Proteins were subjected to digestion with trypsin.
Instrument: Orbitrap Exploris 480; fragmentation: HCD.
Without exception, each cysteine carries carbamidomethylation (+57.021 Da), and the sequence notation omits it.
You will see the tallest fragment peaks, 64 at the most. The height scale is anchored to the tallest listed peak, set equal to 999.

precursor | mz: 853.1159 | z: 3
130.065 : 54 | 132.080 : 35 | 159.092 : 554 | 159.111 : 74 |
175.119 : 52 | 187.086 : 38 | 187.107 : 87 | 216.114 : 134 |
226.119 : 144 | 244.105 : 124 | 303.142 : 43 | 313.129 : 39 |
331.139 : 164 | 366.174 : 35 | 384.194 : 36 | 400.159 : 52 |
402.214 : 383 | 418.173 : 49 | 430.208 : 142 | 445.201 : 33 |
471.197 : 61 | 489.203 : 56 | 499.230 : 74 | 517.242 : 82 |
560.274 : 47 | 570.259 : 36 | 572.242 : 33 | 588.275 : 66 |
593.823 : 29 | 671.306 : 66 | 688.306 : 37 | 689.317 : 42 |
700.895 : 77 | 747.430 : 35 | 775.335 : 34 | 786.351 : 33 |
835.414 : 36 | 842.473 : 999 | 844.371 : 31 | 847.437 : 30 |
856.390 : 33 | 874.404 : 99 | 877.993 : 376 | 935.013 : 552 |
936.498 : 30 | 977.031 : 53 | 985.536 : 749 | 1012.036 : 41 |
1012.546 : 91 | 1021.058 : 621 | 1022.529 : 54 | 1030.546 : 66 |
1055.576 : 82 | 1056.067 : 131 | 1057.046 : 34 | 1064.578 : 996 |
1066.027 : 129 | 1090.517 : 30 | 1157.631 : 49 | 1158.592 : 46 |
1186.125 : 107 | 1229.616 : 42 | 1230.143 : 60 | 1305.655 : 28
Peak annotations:
175.119 → y1
747.430 → y7
1030.546 → y10
593.823 → y11²⁺
700.895 → y13²⁺
842.473 → y16²⁺
877.993 → y17²⁺
935.013 → y18²⁺
985.536 → y19²⁺
1021.058 → y20²⁺
1064.578 → y21²⁺
1157.631 → y22²⁺
1186.125 → y23²⁺
1229.616 → y24²⁺
187.107 → b2
430.208 → b4
517.242 → b5
588.275 → b6
689.317 → b7
874.404 → b9
1012.546 → y10-H2O
977.031 → y19-NH3²⁺
1012.036 → y20-H2O²⁺
1055.576 → y21-H2O²⁺
1056.067 → y21-NH3²⁺
226.119 → b3-H2O
499.230 → b5-H2O
570.259 → b6-H2O
671.306 → b7-H2O
786.351 → b8-NH3
856.390 → b9-H2O
159.111 → a2
402.214 → a4
847.437 → prec-NH3³⁺
313.129 → internal-SGW-H2O
331.139 → internal-SGW
418.173 → internal-SGWS
159.092 → imm. W
Possible peptides:
* VSGWSATNAPSVTLRPGESIATLSR, 99%
Modifications: none
Cleavages seen: 14 of 24
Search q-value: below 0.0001
Neutral mass: 2556.326 Da
Residues the ladder does not order: P10-V12, T13-L14, P16-E18, S19-S24